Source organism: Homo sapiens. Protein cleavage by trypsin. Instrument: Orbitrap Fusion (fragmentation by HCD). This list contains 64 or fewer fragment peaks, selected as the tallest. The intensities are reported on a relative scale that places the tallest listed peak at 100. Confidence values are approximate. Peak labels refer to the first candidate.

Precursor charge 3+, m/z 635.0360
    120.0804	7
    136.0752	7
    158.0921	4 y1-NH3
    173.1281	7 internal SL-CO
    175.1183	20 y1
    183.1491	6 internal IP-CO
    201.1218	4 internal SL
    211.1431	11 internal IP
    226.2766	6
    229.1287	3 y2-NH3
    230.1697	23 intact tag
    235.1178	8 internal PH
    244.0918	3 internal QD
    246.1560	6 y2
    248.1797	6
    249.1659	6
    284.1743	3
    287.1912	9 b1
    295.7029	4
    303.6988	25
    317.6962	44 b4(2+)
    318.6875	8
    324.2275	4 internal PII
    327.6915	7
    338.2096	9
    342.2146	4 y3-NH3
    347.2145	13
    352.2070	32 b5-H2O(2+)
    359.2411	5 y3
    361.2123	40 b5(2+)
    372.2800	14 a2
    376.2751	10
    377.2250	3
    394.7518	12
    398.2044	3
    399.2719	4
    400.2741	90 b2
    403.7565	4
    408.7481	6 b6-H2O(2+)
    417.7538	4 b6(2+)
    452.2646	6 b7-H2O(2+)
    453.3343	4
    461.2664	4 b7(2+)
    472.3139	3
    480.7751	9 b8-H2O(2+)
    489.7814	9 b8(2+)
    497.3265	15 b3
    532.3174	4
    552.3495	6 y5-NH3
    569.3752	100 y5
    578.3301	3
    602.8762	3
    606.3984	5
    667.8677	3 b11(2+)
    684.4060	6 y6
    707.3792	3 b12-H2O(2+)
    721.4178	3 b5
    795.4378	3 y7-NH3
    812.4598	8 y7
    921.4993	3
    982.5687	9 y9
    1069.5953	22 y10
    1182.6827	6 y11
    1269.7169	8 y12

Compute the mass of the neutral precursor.
Computed: 1902.086 Da. Method: (m/z − 1.00728) × 3.

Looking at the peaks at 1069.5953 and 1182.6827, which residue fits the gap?
The step is 113.0874; leucine or isoleucine (L/I) has residue mass 113.0841 and matches it.

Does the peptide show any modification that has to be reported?
Yes, the peptide bears a TMT 6/10/11-plex tag on the N-terminus.

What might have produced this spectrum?
[+229.1629]-GIPHSLSGLQDPIIAR 99%

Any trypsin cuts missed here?
It has none.

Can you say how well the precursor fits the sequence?
The m/z should be 635.0369 in theory, so the error is -1.5 ppm.